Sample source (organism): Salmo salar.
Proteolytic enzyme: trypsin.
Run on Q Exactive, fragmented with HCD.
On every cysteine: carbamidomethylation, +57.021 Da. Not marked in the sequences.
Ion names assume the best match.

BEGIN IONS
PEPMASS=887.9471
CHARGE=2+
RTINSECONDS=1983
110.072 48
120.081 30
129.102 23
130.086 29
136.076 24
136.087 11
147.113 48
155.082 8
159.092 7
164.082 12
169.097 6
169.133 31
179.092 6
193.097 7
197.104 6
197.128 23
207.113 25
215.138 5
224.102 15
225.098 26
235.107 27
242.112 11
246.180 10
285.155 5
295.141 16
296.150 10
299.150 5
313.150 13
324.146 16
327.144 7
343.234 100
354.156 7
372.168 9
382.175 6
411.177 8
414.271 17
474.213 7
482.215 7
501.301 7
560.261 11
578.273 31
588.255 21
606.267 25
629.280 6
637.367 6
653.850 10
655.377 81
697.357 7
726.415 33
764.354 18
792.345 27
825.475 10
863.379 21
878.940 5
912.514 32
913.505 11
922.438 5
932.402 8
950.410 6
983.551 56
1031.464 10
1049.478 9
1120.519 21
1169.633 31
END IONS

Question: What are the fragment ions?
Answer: 147.113 (y1), 246.180 (y2), 343.234 (y3), 414.271 (y4), 501.301 (y5), 655.377 (y7), 726.415 (y8), 825.475 (y9), 912.514 (y10), 983.551 (y11), 1169.633 (y12), 653.850 (y13^2), 697.357 (y14^2), 235.107 (b2), 382.175 (b3), 606.267 (b5), 792.345 (b6), 863.379 (b7), 950.410 (b8), 1049.478 (b9), 1120.519 (b10), 129.102 (y1-H2O), 130.086 (y1-NH3), 637.367 (y7-H2O), 588.255 (b5-H2O), 932.402 (b8-H2O), 1031.464 (b9-H2O), 207.113 (a2), 578.273 (a5), 764.354 (a6), 878.940 (precursor-H2O^2), 155.082 (int PG), 169.097 (int AP), 169.133 (int PV-CO), 197.104 (int SH-CO), 197.128 (int PV), 224.102 (int PGS-H2O), 225.098 (int SH), 242.112 (int PGS), 296.150 (int HW-CO), 313.150 (int APGS), 324.146 (int HW), 354.156 (int FSH-H2O), 372.168 (int FSH), 411.177 (int SHW), 482.215 (int SHWA), 110.072 (H immonium), 120.081 (F immonium), 136.076 (Y immonium), 159.092 (W immonium)

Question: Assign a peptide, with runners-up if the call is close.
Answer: AYFSHWASVAPGSAPVK [99%]

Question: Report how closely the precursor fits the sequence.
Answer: The calculated m/z comes out at 887.9492, for an error of -2.4 ppm.

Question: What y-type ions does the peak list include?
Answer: y1, y2, y3, y4, y5, y7, y8, y9, y10, y11, y12, y13 and y14.

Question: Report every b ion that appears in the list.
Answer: b2, b3, b5, b6, b7, b8, b9 and b10.